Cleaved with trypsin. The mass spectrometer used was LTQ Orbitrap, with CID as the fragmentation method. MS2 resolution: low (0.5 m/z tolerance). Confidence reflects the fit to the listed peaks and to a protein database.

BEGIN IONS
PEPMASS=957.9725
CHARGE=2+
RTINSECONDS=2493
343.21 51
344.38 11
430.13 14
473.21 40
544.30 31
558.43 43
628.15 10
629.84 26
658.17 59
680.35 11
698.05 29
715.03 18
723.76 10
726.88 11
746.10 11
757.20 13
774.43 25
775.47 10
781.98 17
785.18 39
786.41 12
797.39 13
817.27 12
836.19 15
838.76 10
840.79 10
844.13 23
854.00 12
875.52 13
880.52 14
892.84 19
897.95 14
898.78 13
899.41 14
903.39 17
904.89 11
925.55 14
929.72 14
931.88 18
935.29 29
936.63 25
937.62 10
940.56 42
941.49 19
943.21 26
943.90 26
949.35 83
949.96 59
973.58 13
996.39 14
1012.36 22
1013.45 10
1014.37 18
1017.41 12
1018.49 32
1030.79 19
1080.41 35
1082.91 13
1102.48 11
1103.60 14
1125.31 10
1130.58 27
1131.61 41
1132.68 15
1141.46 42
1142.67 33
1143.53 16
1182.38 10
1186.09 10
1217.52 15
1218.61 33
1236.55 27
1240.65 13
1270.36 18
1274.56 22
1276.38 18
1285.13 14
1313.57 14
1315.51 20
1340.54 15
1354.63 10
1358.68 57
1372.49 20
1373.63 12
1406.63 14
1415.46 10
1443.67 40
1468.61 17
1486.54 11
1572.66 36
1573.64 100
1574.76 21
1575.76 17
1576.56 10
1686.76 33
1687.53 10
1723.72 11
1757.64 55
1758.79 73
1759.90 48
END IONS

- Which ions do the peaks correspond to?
  b1 (343.21), b2 (430.13), b3 (558.43), y6-H2O (680.35), y6 (698.05), b5-NH3 (757.20), b5 (774.43), b5 M+1 (775.47), y7 (785.18), a6 (875.52), b6 (903.39), prec-H2O^2+ (949.35), y9 (1012.36), y9 M+1 (1013.45), b7 (1017.41), b8 (1130.58), y10 (1141.46), b9 (1217.52), y11 (1270.36), b10 (1274.56), y12-NH3 (1340.54), y13-NH3 (1468.61), y14 (1572.66), b14-NH3 (1723.72)

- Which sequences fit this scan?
  [+229.1629]-LSQSEENISGMTSFR (0.99)

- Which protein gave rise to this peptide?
  E3 ubiquitin-protein ligase MYCBP2 (MYCBP2, O75592), residues 1645 to 1659.